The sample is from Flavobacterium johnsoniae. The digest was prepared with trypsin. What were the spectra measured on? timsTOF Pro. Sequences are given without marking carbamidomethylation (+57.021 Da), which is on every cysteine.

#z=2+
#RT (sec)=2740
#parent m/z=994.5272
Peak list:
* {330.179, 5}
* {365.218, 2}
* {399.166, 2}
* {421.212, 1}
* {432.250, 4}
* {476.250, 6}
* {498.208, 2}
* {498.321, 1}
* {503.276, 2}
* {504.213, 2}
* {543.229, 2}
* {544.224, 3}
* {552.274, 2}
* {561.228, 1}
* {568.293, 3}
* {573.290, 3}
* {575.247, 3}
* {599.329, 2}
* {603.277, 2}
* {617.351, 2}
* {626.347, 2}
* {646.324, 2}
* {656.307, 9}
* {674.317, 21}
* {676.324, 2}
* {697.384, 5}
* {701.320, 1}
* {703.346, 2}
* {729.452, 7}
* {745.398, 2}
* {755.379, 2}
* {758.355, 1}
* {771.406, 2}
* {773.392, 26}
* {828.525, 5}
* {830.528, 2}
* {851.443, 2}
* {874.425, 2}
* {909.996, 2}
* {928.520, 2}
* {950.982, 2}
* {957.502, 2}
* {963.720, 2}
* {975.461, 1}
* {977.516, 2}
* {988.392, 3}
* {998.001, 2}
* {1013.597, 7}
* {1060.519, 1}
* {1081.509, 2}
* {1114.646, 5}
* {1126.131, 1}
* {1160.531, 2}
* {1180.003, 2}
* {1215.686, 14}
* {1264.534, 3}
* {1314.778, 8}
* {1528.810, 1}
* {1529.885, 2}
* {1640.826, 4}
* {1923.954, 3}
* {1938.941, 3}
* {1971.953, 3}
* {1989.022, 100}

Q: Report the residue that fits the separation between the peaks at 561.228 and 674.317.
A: Here the gap is 113.089, a match for leucine or isoleucine (L/I) with its residue mass of 113.084.

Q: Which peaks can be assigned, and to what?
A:
432.25,y_4
503.28,y_5
729.45,y_7
828.53,y_8
1013.60,y_10
1114.65,y_11
1215.69,y_12
1314.78,y_13
561.23,b_5
674.32,b_6
773.39,b_7
874.43,b_8
599.33,y_6-17
543.23,b_5-18
656.31,b_6-18
755.38,b_7-18
646.32,a_6
504.21,internal CETL

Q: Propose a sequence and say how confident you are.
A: VACETLVTTGQVILAGEVK
Match confidence: highly likely

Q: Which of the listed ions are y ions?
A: y4, y5, y7, y8, y10, y11, y12 and y13.

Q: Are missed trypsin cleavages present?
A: No missed sites.

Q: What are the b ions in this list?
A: b5, b6, b7 and b8.

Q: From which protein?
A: S-adenosylmethionine synthase (metK, A5FJU1), residues 39 to 57.